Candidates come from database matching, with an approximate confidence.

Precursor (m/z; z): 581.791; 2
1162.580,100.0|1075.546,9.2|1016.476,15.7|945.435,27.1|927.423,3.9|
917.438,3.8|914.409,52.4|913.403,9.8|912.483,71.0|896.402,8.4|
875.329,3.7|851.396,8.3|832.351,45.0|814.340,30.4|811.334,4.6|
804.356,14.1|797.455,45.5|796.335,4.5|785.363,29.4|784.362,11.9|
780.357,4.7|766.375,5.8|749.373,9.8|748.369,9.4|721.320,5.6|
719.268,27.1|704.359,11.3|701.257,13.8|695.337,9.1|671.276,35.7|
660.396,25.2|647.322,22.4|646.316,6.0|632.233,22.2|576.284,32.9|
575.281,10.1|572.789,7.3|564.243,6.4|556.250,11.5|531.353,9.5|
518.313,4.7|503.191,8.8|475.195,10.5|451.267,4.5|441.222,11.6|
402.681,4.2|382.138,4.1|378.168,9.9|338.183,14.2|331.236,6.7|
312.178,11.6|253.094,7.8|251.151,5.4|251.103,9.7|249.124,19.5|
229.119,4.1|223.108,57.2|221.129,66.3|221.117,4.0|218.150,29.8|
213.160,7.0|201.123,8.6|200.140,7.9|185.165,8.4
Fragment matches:
ion	m/z
y(2) +AK	218.150
y(3) +L	331.236
y(5) +SL	531.353
y(6) +E	660.396
y(7) +H	797.455
y(8) +D	912.483
y(9) +Y	1075.546
b(2) +SY	251.103
b(4) +DH	503.191
b(5) +E	632.233
b(6) +S	719.268
b(7) +L	832.351
b(8) +L	945.435
b(9) +A	1016.476
y(2)-18	200.140
y(2)-17	201.123
b(6)-18	701.257
b(7)-18	814.340
b(8)-18	927.423
a(2)	223.108
a(4)	475.195
a(7)	804.356
a(8)	917.438
precursor-18^2	572.789
precursor	1162.580
internal DH	253.094
internal DHE	382.138
Peptide call: SYDHESLLAK - 99%
Elemental formula: C51H79N13O18
Explained intensity: 56%
Bond coverage: 9 of 9
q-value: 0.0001
Source protein: E3 ubiquitin-protein ligase BRE1 (BRE1, Q07457)
Location: 314-323

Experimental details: Material from Saccharomyces cerevisiae was analysed. Sample details: material: affinity pull-down eluate. Peptides were produced with trypsin as the protease. Analysis was carried out on Orbitrap Fusion Lumos. Peaks come from MaxQuant's processed lists, in which most multiply charged fragments are given as 1+.